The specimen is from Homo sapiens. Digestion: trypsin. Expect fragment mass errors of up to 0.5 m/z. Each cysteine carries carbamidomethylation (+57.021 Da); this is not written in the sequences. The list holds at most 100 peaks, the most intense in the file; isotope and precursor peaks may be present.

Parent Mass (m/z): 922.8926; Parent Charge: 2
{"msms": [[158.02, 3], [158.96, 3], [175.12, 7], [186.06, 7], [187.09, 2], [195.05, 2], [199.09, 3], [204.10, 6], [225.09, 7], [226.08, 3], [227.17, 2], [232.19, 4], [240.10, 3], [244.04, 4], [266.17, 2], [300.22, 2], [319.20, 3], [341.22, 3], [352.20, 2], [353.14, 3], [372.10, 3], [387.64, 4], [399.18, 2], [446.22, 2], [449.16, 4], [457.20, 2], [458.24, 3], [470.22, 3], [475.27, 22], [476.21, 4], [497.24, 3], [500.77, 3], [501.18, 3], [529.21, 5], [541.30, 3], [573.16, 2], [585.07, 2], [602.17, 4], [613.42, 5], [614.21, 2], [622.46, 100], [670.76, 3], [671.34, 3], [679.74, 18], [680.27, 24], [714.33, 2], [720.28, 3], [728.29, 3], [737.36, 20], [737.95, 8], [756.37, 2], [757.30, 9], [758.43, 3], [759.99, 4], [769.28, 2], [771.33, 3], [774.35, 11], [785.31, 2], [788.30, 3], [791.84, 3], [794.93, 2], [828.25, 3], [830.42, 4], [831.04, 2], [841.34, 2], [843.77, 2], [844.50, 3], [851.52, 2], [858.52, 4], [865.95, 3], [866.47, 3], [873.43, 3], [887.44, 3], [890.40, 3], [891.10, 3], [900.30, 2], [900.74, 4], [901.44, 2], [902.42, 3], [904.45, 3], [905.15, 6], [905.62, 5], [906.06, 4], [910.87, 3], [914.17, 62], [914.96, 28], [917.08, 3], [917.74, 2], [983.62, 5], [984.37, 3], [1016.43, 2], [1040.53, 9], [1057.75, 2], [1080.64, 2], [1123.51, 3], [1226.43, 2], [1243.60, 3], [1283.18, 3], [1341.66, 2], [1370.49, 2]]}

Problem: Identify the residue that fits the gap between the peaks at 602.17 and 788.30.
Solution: That is a gap of 186.13, so it matches tryptophan (W) (residue mass 186.08).

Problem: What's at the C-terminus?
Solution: Residue: arginine (R).

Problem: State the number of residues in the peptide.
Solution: Number of residues: 17.

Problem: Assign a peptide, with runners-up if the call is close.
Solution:
1. NAADDDWGPEPSDSRGR	99%

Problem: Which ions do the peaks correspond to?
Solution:
y11^2+: 622.46
prec-18^2+: 914.17
y12^2+: 680.27
y4: 475.27
y13^2+: 737.36
y7: 774.35
y10-17: 1040.53
y7-17: 757.30
y1: 175.12
b2: 186.06
y4 isotope: 476.21
b6: 602.17
y2: 232.19
b7: 788.30
y11: 1243.60
b3-17: 240.10
b5-17: 470.22
b8-17: 828.25
y4-17: 458.24
b4: 372.10
b7-17: 771.33
y7-17 isotope: 758.43
b13: 1370.49
y4-18: 457.20
b6-17: 585.07
y7-18: 756.37